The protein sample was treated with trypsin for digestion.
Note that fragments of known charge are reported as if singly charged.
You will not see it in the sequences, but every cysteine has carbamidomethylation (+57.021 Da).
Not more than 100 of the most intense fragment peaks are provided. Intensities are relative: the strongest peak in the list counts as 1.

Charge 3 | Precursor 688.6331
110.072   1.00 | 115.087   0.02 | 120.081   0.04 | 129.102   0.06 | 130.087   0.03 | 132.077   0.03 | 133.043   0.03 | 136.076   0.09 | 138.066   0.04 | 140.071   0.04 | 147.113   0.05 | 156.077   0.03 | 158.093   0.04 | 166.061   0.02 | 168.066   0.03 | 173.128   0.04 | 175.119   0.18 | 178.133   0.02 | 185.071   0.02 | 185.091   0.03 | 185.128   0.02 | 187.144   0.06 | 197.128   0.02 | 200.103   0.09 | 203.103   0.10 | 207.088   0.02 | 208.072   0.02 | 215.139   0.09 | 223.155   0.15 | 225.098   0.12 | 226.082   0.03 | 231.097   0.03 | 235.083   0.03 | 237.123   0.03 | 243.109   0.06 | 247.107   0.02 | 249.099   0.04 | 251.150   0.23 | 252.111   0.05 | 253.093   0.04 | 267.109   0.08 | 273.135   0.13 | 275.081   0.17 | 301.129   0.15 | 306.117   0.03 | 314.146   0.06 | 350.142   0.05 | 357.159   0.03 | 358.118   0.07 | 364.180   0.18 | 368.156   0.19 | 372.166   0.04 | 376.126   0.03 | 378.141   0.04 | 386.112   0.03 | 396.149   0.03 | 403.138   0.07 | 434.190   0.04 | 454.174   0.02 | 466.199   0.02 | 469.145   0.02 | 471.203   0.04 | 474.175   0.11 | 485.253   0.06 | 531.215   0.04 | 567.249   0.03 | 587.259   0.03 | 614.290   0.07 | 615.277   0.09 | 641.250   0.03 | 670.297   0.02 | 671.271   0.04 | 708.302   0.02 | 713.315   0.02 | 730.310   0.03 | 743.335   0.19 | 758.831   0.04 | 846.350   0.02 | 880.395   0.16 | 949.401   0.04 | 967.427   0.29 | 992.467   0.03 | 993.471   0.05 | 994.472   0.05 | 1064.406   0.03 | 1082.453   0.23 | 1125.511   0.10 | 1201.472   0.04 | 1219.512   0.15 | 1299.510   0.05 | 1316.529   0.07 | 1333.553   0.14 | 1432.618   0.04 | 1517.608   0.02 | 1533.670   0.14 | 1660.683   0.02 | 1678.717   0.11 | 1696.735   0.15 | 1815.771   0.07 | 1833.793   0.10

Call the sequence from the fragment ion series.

The neutral mass calculated from the precursor m/z 688.6331 and charge 3+ is 2062.877 Da.

Series: y; read from: C-terminus; start: water plus a proton (19.018):
y1 175.119: +156.101 = R
y3 485.253: +310.134 = a gap that fits F + Y (order open)
y4 614.290: +129.037 = E
y5 743.335: +129.045 = E
y6 880.395: +137.060 = H
y7 967.427: +87.032 = S
y8 1082.453: +115.026 = D
y9 1219.512: +137.059 = H
y10 1333.553: +114.041 = N
y11 1432.618: +99.065 = V
y12 1533.670: +101.052 = T
y13 1696.735: +163.065 = Y
y14 1833.793: +137.058 = H
From: last y ion; to: whole peptide (MH+); difference: 230.09 = a gap that fits E + T, or M + V (order open)

Reading from the N-terminal end, the b series starts at a proton (1.007):
b2 231.097: +230.090 = a gap that fits E + T, or M + V (order open)
b3 368.156: +137.059 = H
b4 531.215: +163.059 = Y

So far the sequence reads [230.090]HYTVNHDSHEE[310.134]R, with masses in place of the unread parts.

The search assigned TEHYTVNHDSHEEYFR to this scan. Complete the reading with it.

The gap of 230.090 is TE, calculated 230.090.
The gap of 310.134 is YF, calculated 310.132.
Total: 2062.877 Da calculated, 2062.877 Da from the precursor.

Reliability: 0.99
Annotated peaks: imm H 110.072, imm F 120.081, imm Y 136.076, y1-NH3 158.093, y1 175.119, a2 203.103, int. SH-H2O 207.088, int. SH 225.098, b2 231.097, int. EH-H2O 249.099, int. NH 252.111, int. HD 253.093, int. EH 267.109, int. HY-CO 273.135, int. HY 301.129, b3-H2O 350.142, b3 368.156, int. HEE-H2O 378.141, int. HEE 396.149, y3 485.253, b4 531.215, y4 614.290, y11-NH3 2+ 708.302, y5 743.335, y12-NH3 2+ 758.831, y6 880.395, y7 967.427, y8 1082.453, y9 1219.512, y10-NH3 1316.529, y10 1333.553, y11 1432.618, y12 1533.670, y13-H2O 1678.717, y13 1696.735, y14-H2O 1815.771, y14 1833.793